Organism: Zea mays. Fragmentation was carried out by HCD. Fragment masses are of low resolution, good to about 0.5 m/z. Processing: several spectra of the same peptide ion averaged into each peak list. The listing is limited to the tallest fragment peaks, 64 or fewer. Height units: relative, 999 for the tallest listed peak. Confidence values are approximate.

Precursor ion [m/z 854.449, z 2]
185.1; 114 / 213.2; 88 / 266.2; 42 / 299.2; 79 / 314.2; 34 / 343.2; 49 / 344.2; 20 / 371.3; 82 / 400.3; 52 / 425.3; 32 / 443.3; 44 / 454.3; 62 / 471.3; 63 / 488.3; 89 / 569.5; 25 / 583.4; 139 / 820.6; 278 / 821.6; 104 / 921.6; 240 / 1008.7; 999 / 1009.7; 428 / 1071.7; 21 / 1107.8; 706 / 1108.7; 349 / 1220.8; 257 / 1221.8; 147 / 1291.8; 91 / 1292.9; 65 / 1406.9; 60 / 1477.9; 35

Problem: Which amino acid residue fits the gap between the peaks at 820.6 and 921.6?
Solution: The interval measures 101.0 and matches threonine (T), residue mass 101.0.

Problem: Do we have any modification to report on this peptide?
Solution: No reportable modification.

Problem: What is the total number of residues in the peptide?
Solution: Length: 17 residues.

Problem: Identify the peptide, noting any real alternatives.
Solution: ETADALVSTGLAALGYR
P(correct): 0.99

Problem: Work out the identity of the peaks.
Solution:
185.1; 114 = n/a / 213.2; 88 = b2-H2O+ / 266.2; 42 = n/a / 299.2; 79 = n/a / 314.2; 34 = n/a / 343.2; 49 = n/a / 344.2; 20 = n/a / 371.3; 82 = n/a / 400.3; 52 = b4-NH3+ / 425.3; 32 = n/a / 443.3; 44 = n/a / 454.3; 62 = n/a / 471.3; 63 = b5-NH3+ / 488.3; 89 = b5+ / 569.5; 25 = n/a / 583.4; 139 = b6-H2O+ / 820.6; 278 = y8+ / 821.6; 104 = y8+ 13C / 921.6; 240 = y9+ / 1008.7; 999 = y10+ / 1009.7; 428 = y10+ 13C / 1071.7; 21 = n/a / 1107.8; 706 = y11+ / 1108.7; 349 = y11+ 13C / 1220.8; 257 = y12+ / 1221.8; 147 = y12+ 13C / 1291.8; 91 = y13+ / 1292.9; 65 = y13+ 13C / 1406.9; 60 = y14+ / 1477.9; 35 = y15+

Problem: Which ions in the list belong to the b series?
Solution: b5.

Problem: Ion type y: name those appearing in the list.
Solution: y8, y9, y10, y11, y12, y13, y14 and y15.

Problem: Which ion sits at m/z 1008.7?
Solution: Peak at m/z 1008.7, assigned y10+: the last 10 residues (STGLAALGYR), charge 1+.